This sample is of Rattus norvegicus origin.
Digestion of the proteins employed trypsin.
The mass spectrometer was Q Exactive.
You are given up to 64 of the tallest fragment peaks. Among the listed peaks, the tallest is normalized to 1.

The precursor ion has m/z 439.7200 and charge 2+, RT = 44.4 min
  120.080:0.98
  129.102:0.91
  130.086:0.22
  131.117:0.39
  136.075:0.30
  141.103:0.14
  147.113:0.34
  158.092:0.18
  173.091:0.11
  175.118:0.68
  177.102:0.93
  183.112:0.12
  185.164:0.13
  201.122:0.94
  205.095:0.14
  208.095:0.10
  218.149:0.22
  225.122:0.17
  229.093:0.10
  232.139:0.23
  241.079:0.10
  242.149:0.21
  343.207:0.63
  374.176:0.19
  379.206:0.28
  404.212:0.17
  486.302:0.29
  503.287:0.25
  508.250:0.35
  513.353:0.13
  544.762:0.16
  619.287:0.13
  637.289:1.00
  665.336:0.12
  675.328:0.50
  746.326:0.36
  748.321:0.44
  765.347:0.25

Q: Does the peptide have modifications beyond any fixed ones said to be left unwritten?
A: No, there is none to report.

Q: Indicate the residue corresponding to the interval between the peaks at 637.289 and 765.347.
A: Spacing 128.058 -> glutamine (Q), residue mass 128.059.

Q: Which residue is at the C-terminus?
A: Arginine, written R.

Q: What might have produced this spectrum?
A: LQEEFGR, probability 0.99

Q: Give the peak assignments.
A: 637.289 -> y5, 120.080 -> imm F, 175.118 -> y1, 748.321 -> y6-NH3, 508.250 -> y4, 379.206 -> y3, 765.347 -> y6, 232.139 -> y2, 242.149 -> b2, 374.176 -> y6-H2O^2, 158.092 -> y1-NH3, 225.122 -> b2-NH3, 619.287 -> y5-H2O

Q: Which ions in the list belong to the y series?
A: y1, y2, y3, y4, y5 and y6.

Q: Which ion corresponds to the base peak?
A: m/z 637.289 is assigned as y5, that is, the last 5 residues (EEFGR), charge 1+.